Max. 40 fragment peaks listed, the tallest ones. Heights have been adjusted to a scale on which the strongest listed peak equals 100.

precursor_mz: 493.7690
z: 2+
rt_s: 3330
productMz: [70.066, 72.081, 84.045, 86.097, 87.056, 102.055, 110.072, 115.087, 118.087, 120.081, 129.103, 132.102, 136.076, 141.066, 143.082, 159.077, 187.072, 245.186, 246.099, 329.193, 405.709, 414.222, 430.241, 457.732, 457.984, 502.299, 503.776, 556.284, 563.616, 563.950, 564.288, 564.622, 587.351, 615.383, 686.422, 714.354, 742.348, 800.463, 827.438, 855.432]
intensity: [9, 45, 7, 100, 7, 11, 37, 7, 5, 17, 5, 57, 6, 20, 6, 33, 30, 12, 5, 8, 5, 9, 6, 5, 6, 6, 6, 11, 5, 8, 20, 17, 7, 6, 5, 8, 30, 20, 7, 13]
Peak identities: immonium V at 72.081 | immonium E-H2O at 84.045 | immonium L/I at 86.097 | immonium N at 87.056 | immonium E at 102.055 | y1 at 132.102 | a2 at 159.077 | b2 at 187.072 | y2 at 245.186 | b5 at 556.284 | y5 at 587.351 | y6 at 686.422 | a7 at 714.354 | b7 at 742.348 | y7 at 800.463 | a8 at 827.438 | b8 at 855.432
Best match: GENVRGELL
How sure: 99%
PTMs: none
Theoretical neutral mass: 985.5193 Da
Mass error: +4.2 ppm
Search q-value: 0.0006
Taxon: Homo sapiens
Observed mass: 985.523 Da
Order taken from the database: G1-E2, G6-E7

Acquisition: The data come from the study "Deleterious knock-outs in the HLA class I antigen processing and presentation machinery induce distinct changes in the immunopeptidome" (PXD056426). Material from Homo sapiens was analysed. Conditions of this sample: strain: HAP1; material: cultured cells; extract: HLA class I immunopeptides (W6/32 immunoprecipitation). Sample preparation did not include digestion with a protease. The peptide ions were fragmented by HCD; the mass spectrometer was Q Exactive HF.